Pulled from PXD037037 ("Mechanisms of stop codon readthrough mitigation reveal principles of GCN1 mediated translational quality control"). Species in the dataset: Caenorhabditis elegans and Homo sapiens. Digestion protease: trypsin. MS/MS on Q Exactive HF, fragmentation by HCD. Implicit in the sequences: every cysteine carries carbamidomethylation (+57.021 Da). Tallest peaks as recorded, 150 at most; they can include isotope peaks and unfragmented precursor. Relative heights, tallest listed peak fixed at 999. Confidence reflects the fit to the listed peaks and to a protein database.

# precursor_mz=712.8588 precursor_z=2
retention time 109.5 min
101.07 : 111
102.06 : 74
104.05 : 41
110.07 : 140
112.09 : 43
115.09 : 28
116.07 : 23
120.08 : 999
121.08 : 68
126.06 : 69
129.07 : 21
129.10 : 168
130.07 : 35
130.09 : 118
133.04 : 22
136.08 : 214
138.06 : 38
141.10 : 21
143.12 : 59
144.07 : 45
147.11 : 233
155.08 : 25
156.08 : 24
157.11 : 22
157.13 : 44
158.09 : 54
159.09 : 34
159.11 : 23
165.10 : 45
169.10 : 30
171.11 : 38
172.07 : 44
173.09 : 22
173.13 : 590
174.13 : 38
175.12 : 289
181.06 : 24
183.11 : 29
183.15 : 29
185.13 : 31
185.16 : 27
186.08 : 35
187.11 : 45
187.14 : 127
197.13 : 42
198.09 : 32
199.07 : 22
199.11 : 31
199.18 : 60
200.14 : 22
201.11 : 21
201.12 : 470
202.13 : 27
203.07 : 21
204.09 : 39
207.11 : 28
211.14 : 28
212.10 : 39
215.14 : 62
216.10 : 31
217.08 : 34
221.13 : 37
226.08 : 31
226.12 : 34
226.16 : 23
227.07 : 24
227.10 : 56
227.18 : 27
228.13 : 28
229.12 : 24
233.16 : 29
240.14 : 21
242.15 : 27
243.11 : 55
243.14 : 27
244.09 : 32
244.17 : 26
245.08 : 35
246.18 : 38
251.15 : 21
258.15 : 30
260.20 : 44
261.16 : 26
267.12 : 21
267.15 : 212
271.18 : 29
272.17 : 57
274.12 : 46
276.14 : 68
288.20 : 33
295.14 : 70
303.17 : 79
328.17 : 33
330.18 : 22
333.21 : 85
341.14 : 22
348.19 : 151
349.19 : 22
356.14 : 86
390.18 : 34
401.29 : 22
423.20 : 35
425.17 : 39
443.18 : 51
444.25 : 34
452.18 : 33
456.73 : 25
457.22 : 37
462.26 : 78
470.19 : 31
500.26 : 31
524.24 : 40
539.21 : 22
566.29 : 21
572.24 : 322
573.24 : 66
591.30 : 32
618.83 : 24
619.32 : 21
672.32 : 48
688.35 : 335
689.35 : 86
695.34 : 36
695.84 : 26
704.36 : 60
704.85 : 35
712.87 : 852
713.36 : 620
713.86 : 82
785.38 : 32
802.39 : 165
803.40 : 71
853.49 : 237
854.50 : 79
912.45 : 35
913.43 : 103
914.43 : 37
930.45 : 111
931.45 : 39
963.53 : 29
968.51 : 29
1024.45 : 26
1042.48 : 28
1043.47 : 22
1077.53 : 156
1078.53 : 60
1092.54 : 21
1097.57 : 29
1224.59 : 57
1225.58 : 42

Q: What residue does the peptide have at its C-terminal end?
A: Lysine [K].

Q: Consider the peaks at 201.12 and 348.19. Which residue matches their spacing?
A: The gap is 147.07, which matches phenylalanine (F), residue mass 147.07.

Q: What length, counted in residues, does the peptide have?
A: It has 12 residues.

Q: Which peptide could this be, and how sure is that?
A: SLFFQNPEESVK (prob. 99%)

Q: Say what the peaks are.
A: 101.07 = immonium Q | 102.06 = immonium E | 120.08 = immonium F | 121.08 = immonium F 13C | 129.10 = y1-H2O | 130.09 = y1-NH3 | 147.11 = y1 | 159.11 = int(SV-CO) | 169.10 = int(SV-H2O) | 173.13 = a2 | 174.13 = a2 13C | 183.11 = b2-H2O | 187.11 = int(SV) | 199.07 = int(ES-H2O) | 199.11 = int(PE-CO) | 201.12 = b2 | 202.13 = b2 13C | 212.10 = int(NP) | 217.08 = int(ES) | 227.10 = int(PE) | 233.16 = int(LF-CO) | 243.11 = int(QN) | 246.18 = y2 | 261.16 = int(LF) | 267.15 = int(FF-CO) | 276.14 = int(FQ) | 295.14 = int(FF) | 330.18 = b3-H2O | 333.21 = y3 | 341.14 = int(NPE) | 348.19 = b3 | 349.19 = b3 13C | 356.14 = int(PEE) | 390.18 = int(FQN) | 423.20 = int(FFQ) | 443.18 = int(PEES) | 444.25 = y4-H2O | 456.73 = y8-H2O²⁺ | 457.22 = y8-NH3²⁺ | 462.26 = y4 | 591.30 = y5 | 688.35 = y6 | 689.35 = y6 13C | 802.39 = y7 | 803.40 = y7 13C | 912.45 = y8-H2O | 913.43 = y8-NH3 | 914.43 = y8-NH3 13C | 930.45 = y8 | 931.45 = y8 13C | 1077.53 = y9 | 1078.53 = y9 13C | 1224.59 = y10 | 1225.58 = y10 13C

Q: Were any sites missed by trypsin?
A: No.